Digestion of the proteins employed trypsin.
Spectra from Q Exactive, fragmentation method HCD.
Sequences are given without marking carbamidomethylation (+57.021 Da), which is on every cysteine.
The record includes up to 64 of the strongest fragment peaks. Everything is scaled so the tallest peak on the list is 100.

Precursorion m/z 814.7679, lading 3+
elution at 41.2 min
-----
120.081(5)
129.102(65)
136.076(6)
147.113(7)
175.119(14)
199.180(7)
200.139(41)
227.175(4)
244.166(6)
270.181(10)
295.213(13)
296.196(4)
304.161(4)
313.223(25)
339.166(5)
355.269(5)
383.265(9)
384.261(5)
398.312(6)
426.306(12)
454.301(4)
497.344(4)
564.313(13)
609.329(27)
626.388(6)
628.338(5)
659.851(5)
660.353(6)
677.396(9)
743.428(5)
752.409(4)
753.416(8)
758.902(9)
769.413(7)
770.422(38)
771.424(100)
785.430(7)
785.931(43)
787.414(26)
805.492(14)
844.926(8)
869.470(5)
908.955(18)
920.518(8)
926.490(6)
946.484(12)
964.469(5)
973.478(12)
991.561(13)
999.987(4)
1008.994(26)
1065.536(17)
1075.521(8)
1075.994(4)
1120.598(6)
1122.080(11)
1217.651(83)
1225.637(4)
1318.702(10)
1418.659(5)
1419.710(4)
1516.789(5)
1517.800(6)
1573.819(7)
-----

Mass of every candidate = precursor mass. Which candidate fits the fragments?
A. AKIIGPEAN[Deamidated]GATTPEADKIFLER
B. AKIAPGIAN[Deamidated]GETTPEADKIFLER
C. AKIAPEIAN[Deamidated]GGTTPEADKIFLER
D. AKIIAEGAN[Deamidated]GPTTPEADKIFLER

Pick D, AKIIAEGAN[Deamidated]GPTTPEADKIFLER.

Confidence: 99%
Labelled peaks: 120.081 [F immonium] | 175.119 [y1] | 199.180 [II-CO internal] | 200.139 [b2] | 227.175 [II internal] | 295.213 [b3-H2O] | 296.196 [b3-NH3] | 304.161 [y2] | 313.223 [b3] | 355.269 [KII internal] | 398.312 [a4] | 426.306 [b4] | 497.344 [b5] | 564.313 [y4] | 609.329 [y10++] | 626.388 [b6] | 659.851 [y11++] | 660.353 [y11++ iso1] | 677.396 [y5] | 758.902 [y13++] | 787.414 [y14++] | 805.492 [y6] | 844.926 [y15++] | 869.470 [b9] | 908.955 [y17++] | 920.518 [y7] | 926.490 [b10] | 964.469 [y18-H2O++] | 973.478 [y18++] | 991.561 [y8] | 999.987 [y19-H2O++] | 1008.994 [y19++] | 1065.536 [y20++] | 1120.598 [y9] | 1122.080 [y21++] | 1217.651 [y10] | 1225.637 [b13] | 1318.702 [y11] | 1516.789 [y13] | 1517.800 [y13 iso1] | 1573.819 [y14]